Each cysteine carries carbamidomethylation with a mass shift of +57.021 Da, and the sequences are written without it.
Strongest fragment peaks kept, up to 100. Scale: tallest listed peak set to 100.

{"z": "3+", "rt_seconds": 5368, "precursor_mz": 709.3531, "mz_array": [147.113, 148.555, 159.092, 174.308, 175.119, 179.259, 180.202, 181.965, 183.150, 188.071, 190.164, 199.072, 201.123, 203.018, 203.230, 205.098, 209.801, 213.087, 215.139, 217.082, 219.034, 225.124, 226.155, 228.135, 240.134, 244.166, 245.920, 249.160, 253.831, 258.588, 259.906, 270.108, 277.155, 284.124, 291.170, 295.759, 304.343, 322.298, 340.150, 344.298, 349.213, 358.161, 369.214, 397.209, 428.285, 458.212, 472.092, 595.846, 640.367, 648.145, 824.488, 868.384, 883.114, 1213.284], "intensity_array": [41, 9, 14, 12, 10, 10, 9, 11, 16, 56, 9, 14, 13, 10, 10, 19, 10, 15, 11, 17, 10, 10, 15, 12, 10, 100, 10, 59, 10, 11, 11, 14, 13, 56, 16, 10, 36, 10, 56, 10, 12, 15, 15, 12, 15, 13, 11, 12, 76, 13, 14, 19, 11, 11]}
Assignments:
| m/z | ion |
|---|---|
| 147.113 | y1 +K |
| 244.166 | y2 +P |
| 428.285 | y4 +AL |
| 640.367 | y6 +PD |
| 824.488 | y8 +AL |
| 277.155 | b2 +YL |
| 868.384 | b8 |
| 226.155 | y2-H2O |
| 249.160 | a2 |
| 284.124 | internal PDA |
| 397.209 | internal ALPD |
Potential peptides: {"YLSGFGNEFASEALPDALPK": "probable"}
Intensity explained: 40%
Bond coverage: 7 of 19
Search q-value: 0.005

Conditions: The digestion used trypsin. Tandem mass spectra were obtained on Q Exactive.